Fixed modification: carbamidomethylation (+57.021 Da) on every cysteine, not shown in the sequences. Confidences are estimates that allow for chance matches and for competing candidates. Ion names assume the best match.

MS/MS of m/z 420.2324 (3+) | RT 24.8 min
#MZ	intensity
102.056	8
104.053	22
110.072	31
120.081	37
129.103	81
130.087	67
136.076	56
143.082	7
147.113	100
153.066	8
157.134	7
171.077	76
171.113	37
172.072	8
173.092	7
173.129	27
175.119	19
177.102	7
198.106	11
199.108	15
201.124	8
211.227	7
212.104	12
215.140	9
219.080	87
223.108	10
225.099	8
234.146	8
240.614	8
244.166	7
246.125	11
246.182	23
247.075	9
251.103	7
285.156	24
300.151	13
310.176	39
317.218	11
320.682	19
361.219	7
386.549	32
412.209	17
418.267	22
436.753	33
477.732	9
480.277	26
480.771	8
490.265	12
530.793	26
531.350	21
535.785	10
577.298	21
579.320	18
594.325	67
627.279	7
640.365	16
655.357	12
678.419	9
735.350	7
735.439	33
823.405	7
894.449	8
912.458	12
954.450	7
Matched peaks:
ion	m/z
y1	147.113
y2	246.182
y3	317.218
y4	418.267
y5	531.350
y6	678.419
y7	735.439
y8(2+)	436.753
y10(2+)	530.793
y11(2+)	579.320
y11(3+)	386.549
b2	199.108
y1-H2O	129.103
y1-NH3	130.087
y4-NH3(2+)	201.124
b8-H2O	823.405
b8-H2O(2+)	412.209
a2	171.113
Imm-H	110.072
Imm-F	120.081
Candidates, best first:
  TPTSHGFLTAVK	confident, 99%
Chemical formula: C57H91N15O17; Monoisotopic mass: 1257.6717 Da; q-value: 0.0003; Protein match: Uncharacterized protein LOC116294986 (LOC116294986, A0A6P8HTI4); Residues: 51-62; Cleavage: one end was not made by the enzyme

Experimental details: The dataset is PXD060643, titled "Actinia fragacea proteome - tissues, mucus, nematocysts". The sample was prepared from Actinia fragacea. Recorded for this sample: extract: SDT buffer protein extract, trypsin digest. Digestion was done with trypsin. The peptide ions were fragmented by HCD; the mass spectrometer was Q Exactive HF.